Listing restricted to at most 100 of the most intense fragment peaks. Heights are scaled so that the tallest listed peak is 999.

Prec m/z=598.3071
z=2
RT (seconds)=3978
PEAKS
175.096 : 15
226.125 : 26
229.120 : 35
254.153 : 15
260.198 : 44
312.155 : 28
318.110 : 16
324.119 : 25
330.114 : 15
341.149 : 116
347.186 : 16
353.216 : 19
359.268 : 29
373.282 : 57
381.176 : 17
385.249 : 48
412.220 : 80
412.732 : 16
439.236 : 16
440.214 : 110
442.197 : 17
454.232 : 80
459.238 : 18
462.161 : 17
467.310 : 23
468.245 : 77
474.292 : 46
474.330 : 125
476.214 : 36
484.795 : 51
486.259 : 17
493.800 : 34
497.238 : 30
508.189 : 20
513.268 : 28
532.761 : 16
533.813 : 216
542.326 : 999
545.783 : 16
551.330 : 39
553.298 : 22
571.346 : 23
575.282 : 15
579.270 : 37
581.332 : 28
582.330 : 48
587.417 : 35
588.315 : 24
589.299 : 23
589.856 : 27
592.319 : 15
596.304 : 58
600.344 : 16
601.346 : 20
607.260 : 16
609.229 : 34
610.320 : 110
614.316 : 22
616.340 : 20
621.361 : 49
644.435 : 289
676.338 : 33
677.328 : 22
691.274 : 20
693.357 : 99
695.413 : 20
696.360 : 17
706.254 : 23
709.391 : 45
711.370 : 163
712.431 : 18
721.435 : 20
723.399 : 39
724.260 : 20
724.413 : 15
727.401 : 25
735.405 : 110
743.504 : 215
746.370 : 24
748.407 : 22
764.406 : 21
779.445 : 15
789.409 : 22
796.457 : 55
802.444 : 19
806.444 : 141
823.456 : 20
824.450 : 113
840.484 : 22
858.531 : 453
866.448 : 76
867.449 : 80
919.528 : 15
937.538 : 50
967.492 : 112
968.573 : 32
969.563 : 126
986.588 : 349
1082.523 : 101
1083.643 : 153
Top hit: LDTMNFDVIK
Assignment confidence: 0.90
Formula: C53H86N12O17S
Calculated mass: 1194.5955 Da
Precursor error: +3.5 ppm
Bonds covered: 8 of 9
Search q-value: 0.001
Observed mass: 1194.600 Da
Termini: one end was not made by the enzyme
Stretches of unproven order: I9-K10
Ions assigned:
b2 229.12
y2 260.20
b3-H2O 312.16
y3 359.27
y4 474.29
y9-H2O++ 532.76
prec-H2O++ 589.30
y5 621.36
y6 735.41
y7 866.45
y7 iso1 867.45
y8 967.49
y9 1082.52

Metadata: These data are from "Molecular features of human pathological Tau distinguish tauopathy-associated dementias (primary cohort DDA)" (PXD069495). The analysed material came from Homo sapiens. Sample conditions: material: cerebral cortex; clinical group: Alzheimer disease; extract: sarkosyl-insoluble fraction. The peptides result from digestion with trypsin. Note that the instrument was timsTOF Pro.